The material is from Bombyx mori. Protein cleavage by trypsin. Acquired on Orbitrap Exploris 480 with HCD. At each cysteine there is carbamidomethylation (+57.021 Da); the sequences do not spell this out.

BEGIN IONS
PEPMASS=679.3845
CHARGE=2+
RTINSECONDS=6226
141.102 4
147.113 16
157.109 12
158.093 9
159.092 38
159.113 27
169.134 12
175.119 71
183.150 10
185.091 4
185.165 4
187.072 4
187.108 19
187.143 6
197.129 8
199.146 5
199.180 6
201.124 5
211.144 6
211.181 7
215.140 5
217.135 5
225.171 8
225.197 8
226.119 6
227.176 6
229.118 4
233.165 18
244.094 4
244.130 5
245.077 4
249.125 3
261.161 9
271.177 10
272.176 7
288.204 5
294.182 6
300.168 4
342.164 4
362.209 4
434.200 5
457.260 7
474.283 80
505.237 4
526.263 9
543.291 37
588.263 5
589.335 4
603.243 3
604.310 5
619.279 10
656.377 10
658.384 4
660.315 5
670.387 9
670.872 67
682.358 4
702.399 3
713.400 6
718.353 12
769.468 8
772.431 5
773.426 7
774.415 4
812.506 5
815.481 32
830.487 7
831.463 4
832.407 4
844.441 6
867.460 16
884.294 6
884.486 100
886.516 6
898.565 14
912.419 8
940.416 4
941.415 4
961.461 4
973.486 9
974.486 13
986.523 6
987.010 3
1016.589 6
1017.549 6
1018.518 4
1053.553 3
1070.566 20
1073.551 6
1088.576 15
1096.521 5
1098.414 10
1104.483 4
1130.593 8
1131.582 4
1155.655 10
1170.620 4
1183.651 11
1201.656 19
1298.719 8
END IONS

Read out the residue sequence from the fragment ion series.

The precursor sits at m/z 679.3845 with charge 2+, so the neutral mass is 1356.754 Da.

Series: y; read from: C-terminus; start: water plus a proton (19.018):
y1 175.119: +156.101 = R
y2 288.204: +113.085 = L/I
y3 474.283: +186.079 = W
y5 702.399: +228.116 = possibly D + L/I, or E + V (order not shown)
y6 815.481: +113.082 = L/I
y8 1017.549: +202.068 = possibly A + M, or D + S (order not shown)
y9 1088.576: +71.027 = A
y10 1201.656: +113.080 = L/I
Gap between the last y ion and the whole peptide (MH+): 156.11 = R

b series, N-terminal end first, starting from the mass of a proton (1.007):
b 543.291: +542.284 = a gap, not read here
b 656.377: +113.086 = L/I
b 884.486: +228.109 = possibly D + L/I, or E + V, or M + P (order not shown)
b 1070.566: +186.080 = W
b 1183.651: +113.085 = L/I
What remains between the final b ion and the whole peptide (MH+, less water)? 156.10 = R

Putting the steps together: RLA[202.068 Da]L[228.109 Da]WLR. This is not a full sequence. L = Leu or Ile.

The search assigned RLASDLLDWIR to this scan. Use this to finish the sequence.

202.068 = SD (calculated 202.059)
228.109 = LD (calculated 228.111)
Calculated mass 1356.751 Da; observed 1356.754 Da.

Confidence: 99%
Assignments:
y1 175.12
y2 288.20
y3 474.28
y5 702.40
y6 815.48
y8 1017.55
y9 1088.58
y10 1201.66
b5 543.29
b6 656.38
b8 884.49
b9 1070.57
b10 1183.65
y1-H2O 157.11
y1-NH3 158.09
y2-NH3 271.18
y3-NH3 457.26
b5-NH3 526.26
b8-NH3 867.46
a10 1155.66
precursor-NH3²⁺ 670.87
internal-LL-CO 199.18
internal-DL-CO 201.12
internal-LL 227.18
internal-DL 229.12
imm. W 159.09